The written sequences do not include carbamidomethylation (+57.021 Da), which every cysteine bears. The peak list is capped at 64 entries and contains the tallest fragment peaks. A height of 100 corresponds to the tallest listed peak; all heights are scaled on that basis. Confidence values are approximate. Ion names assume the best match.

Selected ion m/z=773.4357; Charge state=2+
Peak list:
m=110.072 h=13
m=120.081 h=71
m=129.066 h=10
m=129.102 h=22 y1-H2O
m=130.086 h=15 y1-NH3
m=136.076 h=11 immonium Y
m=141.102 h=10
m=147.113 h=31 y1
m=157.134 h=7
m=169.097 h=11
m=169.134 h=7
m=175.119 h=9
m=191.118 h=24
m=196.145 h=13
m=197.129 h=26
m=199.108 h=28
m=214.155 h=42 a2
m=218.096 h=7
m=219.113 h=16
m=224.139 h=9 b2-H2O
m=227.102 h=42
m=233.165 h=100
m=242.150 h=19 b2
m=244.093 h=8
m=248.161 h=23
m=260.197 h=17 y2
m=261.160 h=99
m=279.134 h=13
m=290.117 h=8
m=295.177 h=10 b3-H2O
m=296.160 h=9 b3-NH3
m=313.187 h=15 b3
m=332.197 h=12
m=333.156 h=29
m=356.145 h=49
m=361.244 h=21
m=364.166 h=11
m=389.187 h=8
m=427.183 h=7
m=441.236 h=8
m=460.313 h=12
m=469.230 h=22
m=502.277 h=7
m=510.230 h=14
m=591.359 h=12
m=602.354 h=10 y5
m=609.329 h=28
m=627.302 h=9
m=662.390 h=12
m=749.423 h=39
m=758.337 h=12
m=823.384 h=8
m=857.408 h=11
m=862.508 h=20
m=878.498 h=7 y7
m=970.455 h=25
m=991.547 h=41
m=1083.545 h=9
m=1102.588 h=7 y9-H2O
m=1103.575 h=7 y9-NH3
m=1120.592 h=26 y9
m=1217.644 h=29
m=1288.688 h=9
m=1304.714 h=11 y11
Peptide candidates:
#1 QIALQNYINEVLK (high, 99%)
Mods: none | Chemical formula: C70H116N18O21 | Calculated mass: 1544.8562 Da | Matched intensity: 21% | Cleavages seen: 7 of 12 | Stretches of unproven order: Q1-I2, Q5-N6, Y7-I8, N9-V11

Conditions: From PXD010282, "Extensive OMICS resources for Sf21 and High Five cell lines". The study covers Spodoptera frugiperda and Trichoplusia ni. Sample details: strain: Sf21; material: cells; extract: tryptic peptides, high pH reversed-phase prefractionated; method: MaxQuant Andromeda peak list, HCD FTMS. The protease used was trypsin. The software merged each recognised isotope cluster into one peak at charge 1.